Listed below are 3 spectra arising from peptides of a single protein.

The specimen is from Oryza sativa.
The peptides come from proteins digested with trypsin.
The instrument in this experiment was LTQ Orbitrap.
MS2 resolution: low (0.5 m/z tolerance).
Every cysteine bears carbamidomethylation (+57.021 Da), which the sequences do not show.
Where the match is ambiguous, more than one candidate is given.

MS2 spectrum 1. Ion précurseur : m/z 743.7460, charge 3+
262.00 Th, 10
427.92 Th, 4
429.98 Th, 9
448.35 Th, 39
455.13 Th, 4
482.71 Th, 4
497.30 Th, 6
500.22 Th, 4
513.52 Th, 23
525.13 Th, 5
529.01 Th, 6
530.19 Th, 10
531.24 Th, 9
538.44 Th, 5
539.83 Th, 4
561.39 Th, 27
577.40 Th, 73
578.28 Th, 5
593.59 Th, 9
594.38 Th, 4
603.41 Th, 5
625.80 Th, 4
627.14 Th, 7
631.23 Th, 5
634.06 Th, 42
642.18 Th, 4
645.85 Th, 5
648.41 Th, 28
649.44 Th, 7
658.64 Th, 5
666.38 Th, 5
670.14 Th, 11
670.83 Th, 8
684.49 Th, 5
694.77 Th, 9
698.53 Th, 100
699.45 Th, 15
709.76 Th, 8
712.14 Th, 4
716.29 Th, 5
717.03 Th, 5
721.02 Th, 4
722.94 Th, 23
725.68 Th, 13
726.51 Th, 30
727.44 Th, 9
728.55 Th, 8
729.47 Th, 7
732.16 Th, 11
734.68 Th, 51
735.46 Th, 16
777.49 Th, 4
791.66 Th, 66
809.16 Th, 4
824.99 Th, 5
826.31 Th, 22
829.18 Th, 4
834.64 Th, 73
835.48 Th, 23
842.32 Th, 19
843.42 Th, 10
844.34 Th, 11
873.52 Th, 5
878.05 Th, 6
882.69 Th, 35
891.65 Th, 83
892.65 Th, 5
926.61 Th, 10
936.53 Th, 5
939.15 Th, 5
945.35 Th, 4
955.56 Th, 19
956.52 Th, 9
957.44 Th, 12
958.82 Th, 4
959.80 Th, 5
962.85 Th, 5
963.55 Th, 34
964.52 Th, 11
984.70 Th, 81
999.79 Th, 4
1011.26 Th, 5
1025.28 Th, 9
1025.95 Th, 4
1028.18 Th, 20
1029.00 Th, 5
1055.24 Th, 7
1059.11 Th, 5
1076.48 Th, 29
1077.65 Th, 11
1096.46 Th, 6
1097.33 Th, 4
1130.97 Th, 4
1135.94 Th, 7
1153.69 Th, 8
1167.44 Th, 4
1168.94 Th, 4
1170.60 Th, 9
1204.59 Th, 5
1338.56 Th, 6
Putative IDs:
  AHVVHPITAVQIEWSLWSR (confidence 0.99)
Assignments:
448.35 y3
561.39 y4
648.41 y5
834.64 y6
963.55 y7
1076.48 y8
1204.59 y9
1011.26 y17++
926.61 b9
513.52 b10++
1153.69 b11
577.40 b11++
634.06 b12++
698.53 b13++
791.66 b14++
891.65 b16++
984.70 b17++
1028.18 b18++
882.69 b16-H2O++
726.51 a7
649.44 y5 M+1
835.48 y6 M+1
964.52 y7 M+1
1077.65 y8 M+1

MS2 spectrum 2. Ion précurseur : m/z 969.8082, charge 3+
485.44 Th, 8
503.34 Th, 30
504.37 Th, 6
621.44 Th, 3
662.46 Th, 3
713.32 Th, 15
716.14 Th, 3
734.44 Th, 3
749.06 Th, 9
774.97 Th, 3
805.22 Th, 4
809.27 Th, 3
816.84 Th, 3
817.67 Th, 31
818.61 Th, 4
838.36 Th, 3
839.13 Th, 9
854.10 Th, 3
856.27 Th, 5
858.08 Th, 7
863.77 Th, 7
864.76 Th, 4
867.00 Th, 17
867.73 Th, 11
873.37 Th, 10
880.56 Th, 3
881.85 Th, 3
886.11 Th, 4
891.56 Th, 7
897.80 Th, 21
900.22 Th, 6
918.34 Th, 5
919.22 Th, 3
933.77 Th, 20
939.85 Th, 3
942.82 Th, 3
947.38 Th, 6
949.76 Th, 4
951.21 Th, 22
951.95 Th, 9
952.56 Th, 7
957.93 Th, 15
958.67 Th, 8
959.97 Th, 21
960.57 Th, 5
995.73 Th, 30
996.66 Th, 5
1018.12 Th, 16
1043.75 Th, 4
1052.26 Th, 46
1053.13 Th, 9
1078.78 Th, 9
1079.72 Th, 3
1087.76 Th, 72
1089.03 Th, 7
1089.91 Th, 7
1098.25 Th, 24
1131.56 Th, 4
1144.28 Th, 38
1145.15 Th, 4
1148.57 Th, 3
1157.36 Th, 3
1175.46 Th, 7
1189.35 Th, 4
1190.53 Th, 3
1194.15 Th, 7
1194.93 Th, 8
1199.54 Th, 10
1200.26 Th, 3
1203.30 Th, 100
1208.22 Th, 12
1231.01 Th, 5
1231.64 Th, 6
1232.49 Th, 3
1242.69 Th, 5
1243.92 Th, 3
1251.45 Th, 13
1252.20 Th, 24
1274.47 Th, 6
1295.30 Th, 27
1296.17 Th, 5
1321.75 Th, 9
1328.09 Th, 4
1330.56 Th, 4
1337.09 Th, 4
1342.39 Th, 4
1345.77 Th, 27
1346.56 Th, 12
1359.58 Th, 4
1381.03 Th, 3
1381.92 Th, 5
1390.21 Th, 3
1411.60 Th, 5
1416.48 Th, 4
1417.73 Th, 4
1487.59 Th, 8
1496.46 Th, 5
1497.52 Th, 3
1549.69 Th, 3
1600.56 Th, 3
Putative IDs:
  GCTSSQLALAWVHHQGSDVCPIPGTTK (confidence 0.99)
Assignments:
503.34 y5
713.32 y7
873.37 y8
1231.64 y12
1359.58 y13
749.06 y14++
817.67 y15++
867.00 y16++
995.73 y18++
1052.26 y19++
1144.28 y21++
1208.22 y22++
1295.30 y24++
1345.77 y25++
897.80 y25+++
734.44 b7
805.22 b8
918.34 b9
1175.46 b11
1274.47 b12
1411.60 b13
774.97 b14++
839.13 b15++
867.73 b16++
1018.12 b19++
1098.25 b20++
1203.30 b22++
1330.56 b25++
1321.75 b25-H2O++
951.21 y17-H2O++ or y26+++
1087.76 y20++ or y10
1251.45 b23++ or y23++
504.37 y5 M+1
919.22 b9 M+1
1232.49 y12 M+1

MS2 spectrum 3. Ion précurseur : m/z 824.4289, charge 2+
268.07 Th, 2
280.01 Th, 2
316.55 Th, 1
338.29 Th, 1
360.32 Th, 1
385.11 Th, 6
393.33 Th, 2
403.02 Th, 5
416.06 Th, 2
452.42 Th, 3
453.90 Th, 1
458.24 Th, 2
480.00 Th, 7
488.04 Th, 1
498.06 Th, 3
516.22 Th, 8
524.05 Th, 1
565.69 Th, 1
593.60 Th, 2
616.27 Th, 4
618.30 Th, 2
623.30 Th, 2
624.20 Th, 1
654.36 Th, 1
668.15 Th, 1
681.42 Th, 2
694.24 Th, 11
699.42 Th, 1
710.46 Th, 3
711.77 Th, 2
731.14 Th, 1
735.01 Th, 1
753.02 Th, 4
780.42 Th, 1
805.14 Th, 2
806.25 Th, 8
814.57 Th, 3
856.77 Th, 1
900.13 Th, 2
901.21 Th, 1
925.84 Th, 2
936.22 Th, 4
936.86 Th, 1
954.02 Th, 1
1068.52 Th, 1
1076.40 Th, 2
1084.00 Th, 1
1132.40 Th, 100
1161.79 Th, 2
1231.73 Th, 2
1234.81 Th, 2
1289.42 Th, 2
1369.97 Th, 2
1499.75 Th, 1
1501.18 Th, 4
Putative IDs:
  IDSTVPVEITM(+15.99)GELK (confidence 0.99)
Assignments:
694.24 y6
1132.40 y10
1231.73 y11
616.27 y11++
710.46 y13++
516.22 b5
498.06 b5-H2O

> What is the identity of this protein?
Probable aldo-keto reductase 3 (Os04g0339400, Q7XQ45).

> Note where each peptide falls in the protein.
IDSTVPVEITMGELK (140-154), AHVVHPITAVQIEWSLWSR (178-196), GCTSSQLALAWVHHQGSDVCPIPGTTK (269-295).

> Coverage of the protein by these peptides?
The peptides cover 61 of the 355 residues, i.e. 17%.